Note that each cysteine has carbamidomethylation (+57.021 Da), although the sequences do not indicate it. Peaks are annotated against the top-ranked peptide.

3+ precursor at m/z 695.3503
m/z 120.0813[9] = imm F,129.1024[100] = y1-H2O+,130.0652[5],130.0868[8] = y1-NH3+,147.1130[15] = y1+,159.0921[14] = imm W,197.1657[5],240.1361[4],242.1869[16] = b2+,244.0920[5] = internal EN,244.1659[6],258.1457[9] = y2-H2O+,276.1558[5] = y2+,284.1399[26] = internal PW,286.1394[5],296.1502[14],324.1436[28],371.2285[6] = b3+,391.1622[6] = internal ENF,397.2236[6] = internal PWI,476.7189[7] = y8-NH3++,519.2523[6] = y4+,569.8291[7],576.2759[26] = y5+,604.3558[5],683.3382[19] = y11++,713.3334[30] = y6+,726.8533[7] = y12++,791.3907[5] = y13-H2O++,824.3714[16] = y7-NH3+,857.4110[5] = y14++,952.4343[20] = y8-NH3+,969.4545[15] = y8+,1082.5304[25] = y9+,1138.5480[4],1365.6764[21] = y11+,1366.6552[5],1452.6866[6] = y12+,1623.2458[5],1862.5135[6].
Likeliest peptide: LKENFSPWIQQHGGWEK, 99%
Monoisotopic mass: 2083.0276 Da
Error: +0.7 ppm
Matched intensity: 81%
From protein: Apoptosis facilitator Bcl-2-like protein 14 (BCL2L14, Q9BZR8)
Position in protein: 301-317
Protein's organism: Homo sapiens
Order not shown by the fragments: L1-K2, N4-F5, P7-W8, G14-W15

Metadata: Sample: Homo sapiens. The fragments were produced by HCD.